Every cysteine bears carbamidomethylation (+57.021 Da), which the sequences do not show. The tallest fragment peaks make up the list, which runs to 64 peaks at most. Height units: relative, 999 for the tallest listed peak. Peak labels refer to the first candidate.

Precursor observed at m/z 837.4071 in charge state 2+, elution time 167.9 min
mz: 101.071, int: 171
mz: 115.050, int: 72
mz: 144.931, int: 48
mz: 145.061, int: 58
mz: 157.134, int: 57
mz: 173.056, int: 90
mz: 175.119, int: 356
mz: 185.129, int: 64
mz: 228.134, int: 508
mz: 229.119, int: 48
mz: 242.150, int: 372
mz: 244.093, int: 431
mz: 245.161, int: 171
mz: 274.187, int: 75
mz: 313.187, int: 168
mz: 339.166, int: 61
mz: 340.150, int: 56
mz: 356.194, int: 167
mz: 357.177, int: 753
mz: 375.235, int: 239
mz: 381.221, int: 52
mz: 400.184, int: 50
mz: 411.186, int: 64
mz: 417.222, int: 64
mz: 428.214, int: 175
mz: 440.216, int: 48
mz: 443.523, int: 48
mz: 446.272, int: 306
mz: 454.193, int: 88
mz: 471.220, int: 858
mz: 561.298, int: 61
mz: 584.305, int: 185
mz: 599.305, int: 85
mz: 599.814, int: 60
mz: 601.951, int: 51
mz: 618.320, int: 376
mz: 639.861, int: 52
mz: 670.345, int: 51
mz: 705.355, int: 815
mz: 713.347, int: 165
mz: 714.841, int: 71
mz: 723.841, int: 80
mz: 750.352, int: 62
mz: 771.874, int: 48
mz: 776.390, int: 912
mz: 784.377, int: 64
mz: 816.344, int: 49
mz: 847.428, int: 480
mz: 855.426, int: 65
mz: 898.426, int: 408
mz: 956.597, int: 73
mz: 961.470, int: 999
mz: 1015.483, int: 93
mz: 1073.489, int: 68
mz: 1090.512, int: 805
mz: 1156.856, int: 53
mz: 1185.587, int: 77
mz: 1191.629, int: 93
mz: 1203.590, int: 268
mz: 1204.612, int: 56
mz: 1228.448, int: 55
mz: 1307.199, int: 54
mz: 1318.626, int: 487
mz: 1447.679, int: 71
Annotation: 101.071 = imm. Q | 115.050 = b1 | 145.061 = int(SG) | 173.056 = int(GD) | 175.119 = y1 | 228.134 = b2 | 229.119 = int(DL) | 242.150 = int(LQ) | 244.093 = int(QD) | 274.187 = y2 | 339.166 = b3-NH3 | 356.194 = b3 | 357.177 = int(LQD) | 375.235 = y3 | 428.214 = int(LENA) | 446.272 = y4 | 454.193 = b4-NH3 | 471.220 = b4 | 561.298 = y5 | 584.305 = b5 | 618.320 = y6 | 705.355 = y7 | 713.347 = b6 | 714.841 = y14-H2O 2+ | 723.841 = y14 2+ | 771.874 = y15-NH3 2+ | 776.390 = y8 | 847.428 = y9 | 898.426 = b8 | 961.470 = y10 | 1073.489 = y11-NH3 | 1090.512 = y11 | 1185.587 = y12-H2O | 1203.590 = y12 | 1318.626 = y13
ID: (+43.01)-ALQDLENAASGDATVR, 99%
Elemental formula: C67H112N22O28 | Precursor error: -1.2 ppm | Share of listed intensity explained: 85% | Protein: Regulation of nuclear pre-mRNA domain-containing protein 1B (RPRD1B, Q9NQG5) | Position in protein: 183-198 | Taxon: Homo sapiens

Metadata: Organism(s): Homo sapiens. The sample: material: cells; strain: 143B.TK- and its rho0 derivative (mixed); method: SILAC labelling, Q Exactive; silac mix: rho0 cells versus parental 143B.TK- cells. Proteins were cut into peptides with trypsin. The spectra were recorded with HCD fragmentation.